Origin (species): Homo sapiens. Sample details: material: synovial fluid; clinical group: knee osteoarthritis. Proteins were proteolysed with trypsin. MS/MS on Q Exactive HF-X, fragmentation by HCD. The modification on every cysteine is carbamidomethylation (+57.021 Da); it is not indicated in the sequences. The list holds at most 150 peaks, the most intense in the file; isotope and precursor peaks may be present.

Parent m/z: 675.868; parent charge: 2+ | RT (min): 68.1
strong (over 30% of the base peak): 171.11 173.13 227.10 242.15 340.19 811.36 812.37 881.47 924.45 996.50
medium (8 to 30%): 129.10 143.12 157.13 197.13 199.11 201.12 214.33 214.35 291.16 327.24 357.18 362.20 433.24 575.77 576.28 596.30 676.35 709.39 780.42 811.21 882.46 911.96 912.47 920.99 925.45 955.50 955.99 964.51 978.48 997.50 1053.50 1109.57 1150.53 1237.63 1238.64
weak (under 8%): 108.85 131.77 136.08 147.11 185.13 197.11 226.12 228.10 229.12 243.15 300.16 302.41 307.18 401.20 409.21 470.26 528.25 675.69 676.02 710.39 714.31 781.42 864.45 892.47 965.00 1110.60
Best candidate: LGALDTALYAAGSK [99%]
PTMs: none
Bonds covered: 12 of 13
Observed mass: 1349.721 Da
Fragment matches: 147.11 is y1 +K, 291.16 is y3 +GS, 362.20 is y4 +A, 433.24 is y5 +A, 596.30 is y6 +Y, 709.39 is y7 +L, 780.42 is y8 +A, 881.47 is y9 +T, 996.50 is y10 +D, 1109.57 is y11 +L, 1237.63 is y13 +GA, 171.11 is b2 +LG, 242.15 is b3 +A, 470.26 is b5 +LD, 129.10 is y1-H2O, 864.45 is y9-NH3, 978.48 is y10-H2O, 143.12 is a2, 300.16 is internal ALD, 357.18 is internal GALD, 401.20 is internal ALDT, 136.08 is immonium Y, 243.15 is b3 isotope, 710.39 is y7 isotope, 997.50 is y10 isotope, 1238.64 is y13 isotope